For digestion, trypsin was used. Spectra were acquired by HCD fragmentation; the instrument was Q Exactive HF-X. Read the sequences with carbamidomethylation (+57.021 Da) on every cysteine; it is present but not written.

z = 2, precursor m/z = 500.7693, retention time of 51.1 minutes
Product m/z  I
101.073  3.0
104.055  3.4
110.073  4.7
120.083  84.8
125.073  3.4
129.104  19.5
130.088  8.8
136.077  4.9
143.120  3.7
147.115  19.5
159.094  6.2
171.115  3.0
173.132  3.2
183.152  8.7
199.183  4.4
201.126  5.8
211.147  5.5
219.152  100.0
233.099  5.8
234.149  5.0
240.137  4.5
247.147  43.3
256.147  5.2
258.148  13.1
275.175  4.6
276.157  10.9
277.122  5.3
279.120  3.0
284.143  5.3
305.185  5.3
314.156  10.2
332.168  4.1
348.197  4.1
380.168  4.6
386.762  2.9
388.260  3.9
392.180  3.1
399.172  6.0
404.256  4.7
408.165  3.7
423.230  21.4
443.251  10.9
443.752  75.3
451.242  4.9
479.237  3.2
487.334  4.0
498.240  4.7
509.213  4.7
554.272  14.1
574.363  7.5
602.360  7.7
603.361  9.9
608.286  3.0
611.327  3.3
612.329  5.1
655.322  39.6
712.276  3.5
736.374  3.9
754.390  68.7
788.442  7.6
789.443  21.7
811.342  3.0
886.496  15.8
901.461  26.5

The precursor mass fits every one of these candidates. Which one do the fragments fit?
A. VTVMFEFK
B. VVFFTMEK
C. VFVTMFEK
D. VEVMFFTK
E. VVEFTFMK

C = VFVTMFEK. b and y ions matched: 4 for A, 4 for B, 8 for C, 2 for D and 2 for E.

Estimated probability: 99%
Labelled peaks: 104.055: M immonium; 120.083: F immonium; 129.104: y1-H2O; 130.088: y1-NH3; 147.115: y1; 173.132: VT-CO internal; 201.126: VT internal; 219.152: a2; 233.099: TM internal; 247.147: b2; 258.148: y2-H2O; 276.157: y2; 277.122: FE internal; 279.120: MF internal; 314.156: VTM-H2O internal; 332.168: VTM internal; 348.197: FVT internal; 380.168: TMF internal; 408.165: MFE internal; 423.230: y3; 479.237: FVTM internal; 509.213: TMFE internal; 554.272: y4; 655.322: y5; 736.374: y6-H2O; 754.390: y6; 901.461: y7
Probably co-isolated: IPWDVLQK, 2+, precursor 499.79. Ions: 211.147: b2; 275.175: y2; 388.260: y3; 487.334: y4; 602.360: y5; 611.327: b5; 788.442: y6